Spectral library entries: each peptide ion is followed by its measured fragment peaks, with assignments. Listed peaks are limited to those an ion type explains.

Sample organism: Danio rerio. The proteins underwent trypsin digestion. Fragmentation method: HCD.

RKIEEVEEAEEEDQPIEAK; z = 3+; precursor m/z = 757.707
173.093  12% = EA-CO internal
183.150  16% = PI-CO internal
201.087  22% = EA internal
201.124  9% = y2-NH3
211.145  10% = PI internal
218.150  31% = y2
229.119  12% = EV internal
231.098  10% = EE-CO internal
241.083  27% = EE-H2O internal
244.093  11% = DQ internal
259.093  32% = EE internal
312.120  11% = EEA-H2O internal
329.182  22% = y3-H2O
330.130  11% = EEA internal
340.187  25% = PIE internal
347.193  29% = y3
373.137  8% = EDQ internal
378.225  13% = b6++
411.224  12% = PIEA internal
442.747  14% = b7++
498.263  8% = b8-H2O++
507.268  24% = b8++
527.331  14% = b4
533.781  8% = b9-H2O++
542.786  21% = b9++
557.330  100% = y5
607.308  17% = b10++
628.379  7% = a5
638.363  9% = b5-H2O
656.374  36% = b5
667.378  10% = y6-H2O
668.363  28% = y6-NH3
671.830  9% = b11++
685.389  17% = y6
727.444  13% = a6
755.443  31% = b6
793.867  9% = b13++
800.417  38% = y7
884.486  44% = b7
929.459  44% = y8
1013.529  41% = b8
1040.490  11% = y9-H2O
1056.568  12% = a9
1058.501  46% = y9
1084.565  29% = b9
1169.533  12% = y10-H2O
1187.543  30% = y10
1213.609  22% = b10
1258.582  20% = y11
1342.652  8% = b11
1387.629  9% = y12
Reliability: confident

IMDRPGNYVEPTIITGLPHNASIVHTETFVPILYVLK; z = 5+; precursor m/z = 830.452
294.182  24% = PTI-H2O internal
312.192  23% = PTI internal
324.229  9% = PIL internal
359.266  16% = y3
385.246  11% = IITG internal
425.278  11% = PTII internal
474.225  54% = b8++
516.262  13% = b4
522.331  16% = y4
523.761  17% = b9++
583.347  10% = PTIITG internal
586.365  13% = PILYV internal
588.282  13% = b10++
635.415  10% = y5
760.093  18% = y20+++
780.446  13% = y13++
784.379  44% = b7
845.552  56% = y7
850.477  10% = y23+++
888.173  10% = y24+++
919.449  32% = a8
944.614  13% = y8
947.443  100% = b8
991.905  12% = y27+++
992.236  37% = y27+++ isotope
1018.519  24% = a9
1022.586  10% = y18++
1046.514  44% = b9
1091.116  11% = y19++
1130.632  13% = y20-H2O++
1139.637  66% = y20++
1147.560  21% = a10
1175.554  94% = b10
1192.737  17% = y10
1224.690  19% = y22++
1275.215  21% = y23++
1275.716  36% = y23++ isotope
1321.776  17% = y11
1331.761  15% = y24++
1422.824  21% = y12
1559.889  12% = y13
1560.900  15% = y13 isotope
Reliability: confident

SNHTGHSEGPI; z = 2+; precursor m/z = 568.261
127.087  18% = GP-CO internal
155.082  36% = GP internal
185.057  4% = b2-NH3
202.083  5% = b2
229.155  100% = y2
286.177  32% = y3
296.135  9% = HTG internal
317.639  8% = b6++
321.131  10% = b3-H2O
322.116  5% = b3-NH3
339.143  22% = b3
352.150  7% = b7-H2O++
361.156  10% = b7++
383.169  8% = TGHS internal
411.165  7% = GHSE internal
416.672  4% = b8-H2O++
440.191  12% = b4
445.182  11% = b9-H2O++
445.675  9% = b9-NH3++
454.186  21% = b9++
458.718  10% = y9-H2O++
467.724  13% = y9++
493.707  7% = b10-H2O++
494.203  10% = b10-NH3++
497.212  5% = b5
502.713  22% = b10++
559.258  10% = p-H2O++
559.751  4% = p-NH3++
606.275  6% = a6
617.246  8% = b6-NH3
634.271  13% = b6
696.328  12% = y7
704.281  5% = b7-NH3
721.304  8% = b7
779.370  8% = y8-H2O
797.380  17% = y8
822.355  4% = a8
832.339  11% = b8-H2O
850.346  14% = b8
889.358  9% = b9-H2O
890.347  10% = b9-NH3
907.365  26% = b9
934.441  7% = y9
Reliability: confident